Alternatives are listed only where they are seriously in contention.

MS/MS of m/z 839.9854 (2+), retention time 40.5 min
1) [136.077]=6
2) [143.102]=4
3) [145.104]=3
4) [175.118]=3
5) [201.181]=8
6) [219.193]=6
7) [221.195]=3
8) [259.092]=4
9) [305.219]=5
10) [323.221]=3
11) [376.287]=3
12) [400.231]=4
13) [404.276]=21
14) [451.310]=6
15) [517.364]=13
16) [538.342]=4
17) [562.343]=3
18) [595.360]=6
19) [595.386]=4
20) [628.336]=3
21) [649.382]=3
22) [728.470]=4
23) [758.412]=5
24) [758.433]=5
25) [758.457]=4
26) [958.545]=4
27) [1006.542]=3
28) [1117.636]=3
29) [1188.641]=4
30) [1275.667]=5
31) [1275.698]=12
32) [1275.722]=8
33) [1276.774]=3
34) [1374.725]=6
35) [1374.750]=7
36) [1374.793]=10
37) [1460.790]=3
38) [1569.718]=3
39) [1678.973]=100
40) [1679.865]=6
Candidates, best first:
- [iTRAQ8plex]-VSASLFGLSLPQR [very likely]
Mods: an iTRAQ 8-plex tag on the N-terminus | Calculated monoisotopic mass: 1677.9721 Da | Precursor mass error: -9.4 ppm | Backbone bonds with an ion: 5 of 12 | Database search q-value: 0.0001 | Stretches of unproven order: S2-A3, L5-L10, P11-Q12
Interpreted peaks: 175.12 y1, 376.29 a1, 400.23 y3, 404.28 b1, 562.34 b3, 649.38 b4, 1117.64 y10, 1275.70 y12, 1678.97 prec

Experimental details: The sample was taken from Arachis hypogaea. Sample details: run type: fraction series; material: shell; extract: high-pH reversed-phase peptide fraction; itraq channels: mixed treatment conditions. Digestion enzyme: trypsin. What were the spectra measured on? TripleTOF 5600.